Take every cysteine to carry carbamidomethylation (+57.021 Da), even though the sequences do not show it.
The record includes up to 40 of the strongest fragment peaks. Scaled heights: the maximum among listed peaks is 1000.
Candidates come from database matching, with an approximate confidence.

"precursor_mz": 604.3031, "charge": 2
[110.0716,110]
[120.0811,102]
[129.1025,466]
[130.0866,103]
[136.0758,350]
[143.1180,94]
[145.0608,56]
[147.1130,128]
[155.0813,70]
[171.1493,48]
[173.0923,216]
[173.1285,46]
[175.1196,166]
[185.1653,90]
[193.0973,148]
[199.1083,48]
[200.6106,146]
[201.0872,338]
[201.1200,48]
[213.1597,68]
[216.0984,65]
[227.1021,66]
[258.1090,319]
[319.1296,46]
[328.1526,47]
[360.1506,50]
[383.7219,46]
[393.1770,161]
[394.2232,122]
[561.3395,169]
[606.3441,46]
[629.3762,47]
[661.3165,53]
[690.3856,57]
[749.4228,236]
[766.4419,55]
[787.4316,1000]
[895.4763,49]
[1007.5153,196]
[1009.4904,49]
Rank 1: AEGYPETLATR
Match confidence: high
Other candidates: none in contention
Modified residues: none; Molecular formula: C52H82N14O19; Monoisotopic mass: 1206.5881 Da; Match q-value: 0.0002; Measured neutral mass: 1206.592 Da; Order taken from the database: A1-E2, T7-T10
Annotation:
ion	m/z
y7	787.4316
imm Y	136.0758
b2	201.0872
b3	258.1090
a2	173.0923
y9	1007.5153
y5	561.3395
y1	175.1196
y7²⁺	394.2232
internal-PE	227.1021
y6	690.3856
internal-PE-CO	199.1083
internal-PET	328.1526

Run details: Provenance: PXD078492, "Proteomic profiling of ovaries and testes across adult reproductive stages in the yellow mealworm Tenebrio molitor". The analysed material came from Tenebrio molitor. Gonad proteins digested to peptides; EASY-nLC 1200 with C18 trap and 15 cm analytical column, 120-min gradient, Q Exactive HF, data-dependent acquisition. Experimental condition: material: ovary; time: 1 days post-eclosion. For digestion, trypsin was used. Fragmentation by HCD; spectra measured on Q Exactive HF.